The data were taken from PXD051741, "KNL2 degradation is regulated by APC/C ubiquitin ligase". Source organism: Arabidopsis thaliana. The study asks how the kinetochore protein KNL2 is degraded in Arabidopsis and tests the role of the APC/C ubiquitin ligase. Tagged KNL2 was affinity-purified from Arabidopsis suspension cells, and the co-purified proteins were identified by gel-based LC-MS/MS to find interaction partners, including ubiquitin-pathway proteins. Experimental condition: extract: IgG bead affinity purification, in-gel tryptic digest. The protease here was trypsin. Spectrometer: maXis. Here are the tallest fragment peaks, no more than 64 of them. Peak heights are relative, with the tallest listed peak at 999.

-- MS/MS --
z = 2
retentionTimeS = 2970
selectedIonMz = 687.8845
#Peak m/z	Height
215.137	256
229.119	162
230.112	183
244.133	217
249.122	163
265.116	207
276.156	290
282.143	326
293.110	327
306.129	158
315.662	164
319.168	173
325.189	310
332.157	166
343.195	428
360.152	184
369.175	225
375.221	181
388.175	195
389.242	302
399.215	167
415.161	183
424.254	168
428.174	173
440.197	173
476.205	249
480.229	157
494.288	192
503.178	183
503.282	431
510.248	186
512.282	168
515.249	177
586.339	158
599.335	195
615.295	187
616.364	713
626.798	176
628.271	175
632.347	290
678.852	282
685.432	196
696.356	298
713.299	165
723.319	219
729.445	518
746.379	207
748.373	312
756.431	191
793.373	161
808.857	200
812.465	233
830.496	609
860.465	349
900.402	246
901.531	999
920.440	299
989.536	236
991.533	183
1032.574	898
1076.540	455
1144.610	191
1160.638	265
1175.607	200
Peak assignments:
276.156 y2
389.242 y3
503.282 y4
616.364 y5
729.445 y6
830.496 y7
901.531 y8
1032.574 y9
1160.638 y10
215.137 b2
343.195 b3
599.335 y5-NH3
325.189 b3-H2O
Sequence: LTQMATILNLEK
Confidence: 0.99
Other candidates: -
Modifications: none | Chemical formula: C60H107N15O19S | Calculated monoisotopic mass: 1373.7588 Da | Explained intensity: 36% | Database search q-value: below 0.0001